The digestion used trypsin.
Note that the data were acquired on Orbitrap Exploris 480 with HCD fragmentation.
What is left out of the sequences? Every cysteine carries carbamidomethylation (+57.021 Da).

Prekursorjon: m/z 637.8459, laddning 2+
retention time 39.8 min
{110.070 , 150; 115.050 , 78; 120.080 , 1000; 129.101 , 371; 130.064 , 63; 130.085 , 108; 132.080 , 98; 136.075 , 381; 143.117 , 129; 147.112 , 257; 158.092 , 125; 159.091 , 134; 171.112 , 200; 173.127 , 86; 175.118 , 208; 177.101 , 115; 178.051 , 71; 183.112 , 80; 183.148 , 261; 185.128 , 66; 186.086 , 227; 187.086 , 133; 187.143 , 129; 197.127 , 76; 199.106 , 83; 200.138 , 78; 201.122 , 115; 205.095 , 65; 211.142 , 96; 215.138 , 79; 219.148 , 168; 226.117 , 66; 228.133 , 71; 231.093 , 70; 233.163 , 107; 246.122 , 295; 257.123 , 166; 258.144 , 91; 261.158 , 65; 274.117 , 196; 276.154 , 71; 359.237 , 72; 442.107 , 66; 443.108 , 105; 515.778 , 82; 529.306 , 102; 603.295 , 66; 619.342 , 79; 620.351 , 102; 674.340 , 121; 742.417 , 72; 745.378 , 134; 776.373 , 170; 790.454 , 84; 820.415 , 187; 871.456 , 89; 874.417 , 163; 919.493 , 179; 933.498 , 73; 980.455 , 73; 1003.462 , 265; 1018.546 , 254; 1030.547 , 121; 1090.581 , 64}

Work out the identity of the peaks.
175.118 y(1); 620.351 y(5); 790.454 y(7); 919.493 y(8); 186.086 b(2); 257.123 b(3); 158.092 a(2); 120.080 immonium F

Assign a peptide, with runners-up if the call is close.
NAAVEAVFALNR
Confidence: very strong, 99%
Could also be: -